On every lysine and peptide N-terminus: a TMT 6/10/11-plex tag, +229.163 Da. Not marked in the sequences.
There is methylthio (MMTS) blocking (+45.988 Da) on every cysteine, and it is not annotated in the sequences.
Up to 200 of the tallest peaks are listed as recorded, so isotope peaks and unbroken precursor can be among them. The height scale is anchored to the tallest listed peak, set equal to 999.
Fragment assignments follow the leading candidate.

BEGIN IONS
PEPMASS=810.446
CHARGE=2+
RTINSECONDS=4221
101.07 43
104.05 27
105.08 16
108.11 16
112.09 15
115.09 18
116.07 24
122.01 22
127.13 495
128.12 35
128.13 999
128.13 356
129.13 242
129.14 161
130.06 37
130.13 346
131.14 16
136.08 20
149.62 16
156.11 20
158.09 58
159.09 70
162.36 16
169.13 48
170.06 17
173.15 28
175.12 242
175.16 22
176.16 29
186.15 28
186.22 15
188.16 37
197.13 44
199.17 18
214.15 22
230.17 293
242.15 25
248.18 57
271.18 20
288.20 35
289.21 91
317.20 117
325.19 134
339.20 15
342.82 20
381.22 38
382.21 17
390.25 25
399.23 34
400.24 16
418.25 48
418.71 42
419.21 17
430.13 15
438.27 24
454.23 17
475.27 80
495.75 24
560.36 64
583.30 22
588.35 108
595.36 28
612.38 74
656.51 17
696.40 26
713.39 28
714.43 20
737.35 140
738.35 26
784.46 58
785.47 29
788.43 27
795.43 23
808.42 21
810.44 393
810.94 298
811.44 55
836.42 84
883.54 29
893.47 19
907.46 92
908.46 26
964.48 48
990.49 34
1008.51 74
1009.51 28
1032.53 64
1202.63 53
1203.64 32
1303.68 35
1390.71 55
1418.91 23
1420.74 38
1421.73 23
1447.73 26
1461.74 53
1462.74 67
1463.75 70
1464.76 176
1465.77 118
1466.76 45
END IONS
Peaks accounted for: 175.12 y1 +R; 288.20 y2 +L; 612.38 y5 +PVQ; 784.46 y7 +AT; 883.54 y8 +V; 1032.53 y9 +C; 1202.63 y11 +GL; 1303.68 y12 +T; 317.20 b1 +S; 418.25 b2 +T; 475.27 b3 +G; 588.35 b4 +L; 737.35 b5 +C; 836.42 b6 +V; 907.46 b7 +A; 1008.51 b8 +T; 158.09 y1-17; 271.18 y2-17; 399.23 y3-17; 595.36 y5-17; 696.40 y6-17; 990.49 b8-18; 289.21 a1; 390.25 a2; 560.36 a4; 808.42 a6; 810.44 prec^2+; 169.13 int PV-28; 197.13 int PV; 214.15 int QL-28; 242.15 int QL; 325.19 int PVQ; 438.27 int PVQL; 101.07 Q immonium; 112.09 R-17 immonium; 230.17 tag ion; 127.13 reporter; 128.12 reporter; 128.13 reporter; 128.13 reporter; 129.13 reporter; 129.14 reporter; 130.13 reporter; 131.14 reporter; 400.24 y3-17 isotope; 738.35 b5 isotope; 785.47 y7 isotope; 810.94 prec^2+ isotope; 811.44 prec^2+ 2nd isotope; 908.46 b7 isotope; 1009.51 b8 isotope; 1203.64 y11 isotope
Best match: STGLCVATPVQLR, probability 0.99
Mods: only the fixed ones; Molecular formula: C66[13C]4H123N18[15N]O20S2; Theoretical neutral mass: 1618.8738 Da; Matched intensity: 78%; Source protein: Uncharacterized protein (LOC127488891, G1SS91); Protein's organism: Oryctolagus cuniculus

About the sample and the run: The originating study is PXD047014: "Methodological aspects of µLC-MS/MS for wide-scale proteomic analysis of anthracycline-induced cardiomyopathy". The sample was prepared from Oryctolagus cuniculus. Experimental condition: strain: New Zealand White; material: left ventricular myocardium; tmt channels: daunorubicin-treated and saline control, 3 animals each. The peptides come from proteins digested with trypsin. Note that the data were acquired on Q Exactive with HCD fragmentation.